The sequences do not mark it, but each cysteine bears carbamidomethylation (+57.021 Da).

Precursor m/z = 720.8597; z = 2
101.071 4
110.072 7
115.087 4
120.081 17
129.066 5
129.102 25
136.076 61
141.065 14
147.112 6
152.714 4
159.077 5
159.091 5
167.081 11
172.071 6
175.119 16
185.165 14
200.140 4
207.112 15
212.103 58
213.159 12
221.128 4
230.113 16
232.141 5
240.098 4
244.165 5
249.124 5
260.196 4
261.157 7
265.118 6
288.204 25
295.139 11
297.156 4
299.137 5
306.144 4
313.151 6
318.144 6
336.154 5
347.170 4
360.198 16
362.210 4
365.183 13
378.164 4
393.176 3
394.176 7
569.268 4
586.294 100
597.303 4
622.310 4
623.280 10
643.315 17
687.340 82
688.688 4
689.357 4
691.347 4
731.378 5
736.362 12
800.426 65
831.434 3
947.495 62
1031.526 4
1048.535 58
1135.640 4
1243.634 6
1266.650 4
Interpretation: GTAYTFLTPEQGR - high, 99%
Modifications: none | Formula: C64H97N17O21 | Mass error: +0.2 ppm | Share of listed intensity explained: 72% | Backbone bonds with an ion: 10 of 12 | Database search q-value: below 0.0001 | Stretches of unproven order: G1-T2, P9-E10
Assigned peaks: 586.294 y5, 687.340 y6, 800.426 y7, 947.495 y8, 136.076 imm(Y), 212.103 b3-H2O, 1048.535 y9, 120.081 imm(F), 360.198 y3, 175.119 y1, 230.113 b3, 141.065 b2-H2O, 365.183 a4, 736.362 b7-H2O, 623.280 b6-H2O, 261.157 int FL, 318.144 int TAY-H2O, 265.118 int YT, 336.154 int TAY, 232.141 y2, 159.077 b2, 249.124 int TF, 569.268 y5-NH3, 221.128 int TF-CO, 101.071 imm(Q), 362.210 int TFL, 597.303 y10-H2O 2+, 393.176 b4

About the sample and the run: Material from Nematostella vectensis was analysed. enzyme=trypsin. Instrument: Q Exactive (fragmentation by HCD).